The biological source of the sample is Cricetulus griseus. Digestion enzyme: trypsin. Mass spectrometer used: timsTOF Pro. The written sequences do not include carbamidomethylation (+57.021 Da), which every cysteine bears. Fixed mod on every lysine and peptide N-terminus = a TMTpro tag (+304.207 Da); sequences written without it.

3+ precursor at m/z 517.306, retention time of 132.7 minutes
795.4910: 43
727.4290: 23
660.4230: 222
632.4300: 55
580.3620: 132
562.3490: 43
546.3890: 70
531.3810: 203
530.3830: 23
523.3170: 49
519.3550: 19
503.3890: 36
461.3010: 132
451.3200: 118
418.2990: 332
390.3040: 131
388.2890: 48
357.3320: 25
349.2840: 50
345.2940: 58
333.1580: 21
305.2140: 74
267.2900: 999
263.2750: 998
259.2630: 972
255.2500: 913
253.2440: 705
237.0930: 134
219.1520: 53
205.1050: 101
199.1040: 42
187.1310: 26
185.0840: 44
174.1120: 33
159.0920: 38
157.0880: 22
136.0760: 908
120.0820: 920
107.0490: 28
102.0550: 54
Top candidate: IIEYFEK
Estimated confidence: highly likely
Monoisotopic mass: 1548.9049 Da
Explained intensity: 37%
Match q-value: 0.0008
Neutral mass: 1548.896 Da
Assigned peaks:
795.4910: 43 (?)
727.4290: 23 (y_3)
660.4230: 222 (b_3)
632.4300: 55 (a_3)
580.3620: 132 (y_2)
562.3490: 43 (y_2-H2O)
546.3890: 70 (?)
531.3810: 203 (b_2)
530.3830: 23 (?)
523.3170: 49 (?)
519.3550: 19 (?)
503.3890: 36 (a_2)
461.3010: 132 (?)
451.3200: 118 (y_1)
418.2990: 332 (b_1)
390.3040: 131 (a_1)
388.2890: 48 (?)
357.3320: 25 (?)
349.2840: 50 (?)
345.2940: 58 (?)
333.1580: 21 (?)
305.2140: 74 (whole tag)
267.2900: 999 (?)
263.2750: 998 (?)
259.2630: 972 (?)
255.2500: 913 (?)
253.2440: 705 (?)
237.0930: 134 (?)
219.1520: 53 (?)
205.1050: 101 (?)
199.1040: 42 (?)
187.1310: 26 (?)
185.0840: 44 (?)
174.1120: 33 (?)
159.0920: 38 (?)
157.0880: 22 (?)
136.0760: 908 (imm(Y))
120.0820: 920 (imm(F))
107.0490: 28 (?)
102.0550: 54 (imm(E))